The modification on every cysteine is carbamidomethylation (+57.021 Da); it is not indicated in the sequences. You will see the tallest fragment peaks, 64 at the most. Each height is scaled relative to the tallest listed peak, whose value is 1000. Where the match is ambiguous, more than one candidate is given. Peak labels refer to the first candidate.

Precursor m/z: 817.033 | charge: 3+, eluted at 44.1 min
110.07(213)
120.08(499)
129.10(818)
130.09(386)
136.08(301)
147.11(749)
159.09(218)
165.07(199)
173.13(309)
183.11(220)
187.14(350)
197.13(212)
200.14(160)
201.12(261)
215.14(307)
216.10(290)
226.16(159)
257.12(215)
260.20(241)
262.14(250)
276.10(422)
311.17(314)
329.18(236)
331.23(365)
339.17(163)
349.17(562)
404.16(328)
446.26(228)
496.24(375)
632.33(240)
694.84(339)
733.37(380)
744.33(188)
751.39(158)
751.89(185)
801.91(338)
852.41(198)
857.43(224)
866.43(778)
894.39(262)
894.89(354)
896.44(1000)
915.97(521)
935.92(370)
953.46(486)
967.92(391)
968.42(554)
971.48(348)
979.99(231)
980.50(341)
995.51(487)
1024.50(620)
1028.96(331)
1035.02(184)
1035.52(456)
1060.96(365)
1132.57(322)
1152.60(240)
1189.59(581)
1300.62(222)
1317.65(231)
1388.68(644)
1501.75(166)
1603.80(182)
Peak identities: 120.08 immonium F; 129.10 y1-18; 130.09 y1-17; 147.11 y1; 159.09 immonium W; 173.13 a2; 183.11 b2-18; 201.12 b2; 262.14 y2; 311.17 b3-18; 329.18 b3; 349.17 y3; 496.24 y4; 852.41 y7; 894.39 y15(2+); 894.89 y15(2+) iso1; 935.92 y16-64(2+); 953.46 y8; 967.92 y16(2+); 968.42 b16-18(2+); 1024.50 y9; 1028.96 y17-64(2+); 1060.96 y17(2+); 1152.60 y10
Proposed sequence: LSQWFDEDEM[Oxidation]KATENLFSDK, 99%
Mods: oxidation on M10
Calculated monoisotopic mass: 2448.0791 Da
Explained intensity: 42%
Bonds covered: 12 of 19
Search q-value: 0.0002
Measured neutral mass: 2448.077 Da
Order not fixed by the main ion series: L1-S2, D6-M10, E14-L16
Likely interfering peptide: LTM[Oxidation]QQVETIAQGHVYTGEDALK (3+), giving 215.14 b2; 260.20 y2; 331.23 y3; 446.26 y4; 632.33 y6; 733.37 y7; 896.44 y8; 995.51 y9; 1132.57 y10; 1189.59 y11; 1317.65 y12; 1388.68 y13

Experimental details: Sampled organism(s): Prevotella intermedia ATCC 25611 = DSM 20706. Sample details: strain: ATCC 25611. Digested with trypsin. Data acquired on Orbitrap Fusion Lumos.